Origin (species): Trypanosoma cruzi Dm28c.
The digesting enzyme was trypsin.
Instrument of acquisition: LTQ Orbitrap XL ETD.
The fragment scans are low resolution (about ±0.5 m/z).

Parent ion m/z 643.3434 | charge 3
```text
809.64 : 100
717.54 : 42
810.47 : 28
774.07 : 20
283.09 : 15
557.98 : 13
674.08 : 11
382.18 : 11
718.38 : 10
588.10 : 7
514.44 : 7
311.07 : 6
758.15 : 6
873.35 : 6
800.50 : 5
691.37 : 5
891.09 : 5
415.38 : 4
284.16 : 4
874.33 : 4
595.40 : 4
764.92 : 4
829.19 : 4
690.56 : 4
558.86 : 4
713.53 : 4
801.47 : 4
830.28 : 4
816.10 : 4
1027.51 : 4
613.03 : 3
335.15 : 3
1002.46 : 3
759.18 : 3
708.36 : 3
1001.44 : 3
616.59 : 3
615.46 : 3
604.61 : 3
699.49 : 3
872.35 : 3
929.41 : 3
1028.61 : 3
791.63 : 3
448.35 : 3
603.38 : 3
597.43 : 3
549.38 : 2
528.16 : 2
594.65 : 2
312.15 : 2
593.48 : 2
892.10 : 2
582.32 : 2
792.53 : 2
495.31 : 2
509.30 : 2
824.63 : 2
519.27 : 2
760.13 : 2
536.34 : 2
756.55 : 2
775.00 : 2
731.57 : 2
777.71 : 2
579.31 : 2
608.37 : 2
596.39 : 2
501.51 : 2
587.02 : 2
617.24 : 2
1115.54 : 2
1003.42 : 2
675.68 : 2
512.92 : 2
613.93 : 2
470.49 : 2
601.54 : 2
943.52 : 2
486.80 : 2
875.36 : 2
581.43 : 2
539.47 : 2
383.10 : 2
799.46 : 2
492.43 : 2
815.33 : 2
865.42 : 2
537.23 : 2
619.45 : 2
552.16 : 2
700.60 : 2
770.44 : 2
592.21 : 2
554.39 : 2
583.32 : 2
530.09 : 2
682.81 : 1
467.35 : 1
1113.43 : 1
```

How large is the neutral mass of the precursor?
By the relation M = (m/z − 1.00728) × 3, M is 1927.008 Da.

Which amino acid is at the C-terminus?
Lysine, i.e. K.

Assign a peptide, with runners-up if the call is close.
FYALSTAFPTPITNEKK, probability 99%

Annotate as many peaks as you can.
1027.51 [y(9)], 514.44 [y(9)^2], 674.08 [y(12)^2], 717.54 [y(13)^2], 774.07 [y(14)^2], 809.64 [y(15)^2], 311.07 [b(2)], 382.18 [b(3)], 495.31 [b(4)], 582.32 [b(5)], 283.09 [a(2)], 383.10 [b(3) M+1], 1028.61 [y(9) M+1]